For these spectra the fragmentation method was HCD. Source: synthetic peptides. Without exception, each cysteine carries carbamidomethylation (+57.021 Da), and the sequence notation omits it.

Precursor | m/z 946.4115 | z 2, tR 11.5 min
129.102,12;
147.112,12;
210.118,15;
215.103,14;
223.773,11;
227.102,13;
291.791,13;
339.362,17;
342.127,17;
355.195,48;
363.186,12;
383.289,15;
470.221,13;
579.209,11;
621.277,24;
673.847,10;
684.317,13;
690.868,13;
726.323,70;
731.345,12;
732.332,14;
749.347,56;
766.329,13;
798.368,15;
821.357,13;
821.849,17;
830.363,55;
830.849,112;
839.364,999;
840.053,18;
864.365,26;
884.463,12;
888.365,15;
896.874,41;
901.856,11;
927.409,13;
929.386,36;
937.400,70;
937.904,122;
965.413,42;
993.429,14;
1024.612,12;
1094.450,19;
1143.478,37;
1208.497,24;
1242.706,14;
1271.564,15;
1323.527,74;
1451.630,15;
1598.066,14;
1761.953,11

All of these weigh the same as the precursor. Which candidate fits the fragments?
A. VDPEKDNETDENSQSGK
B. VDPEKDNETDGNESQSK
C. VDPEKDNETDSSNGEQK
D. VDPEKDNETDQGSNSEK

Selected: D, VDPEKDNETDQGSNSEK. Matched b and y ions stand at 16 for A, 16 for B, 16 for C and 19 for D.

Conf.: high
Matched peaks:
y15(2+)	839.364
prec-NH3(2+)	937.904
y15-NH3(2+)	830.849
y12	1323.527
prec-H2O(2+)	937.400
y13(2+)	726.323
y7	749.347
y15-H2O(2+)	830.363
internal PEK	355.195
y9	965.413
y16(2+)	896.874
b10	1143.478
y8	864.365
y11	1208.497
y6	621.277
y10	1094.450
internal DPE	342.127
y13	1451.630
b7	798.368
y16-NH3(2+)	888.365
b11	1271.564
b2	215.103
b6	684.317
internal DPEK	470.221
b8	927.409
internal PE	227.102
y1-H2O	129.102
y7-H2O	731.345
y1	147.112
y3	363.186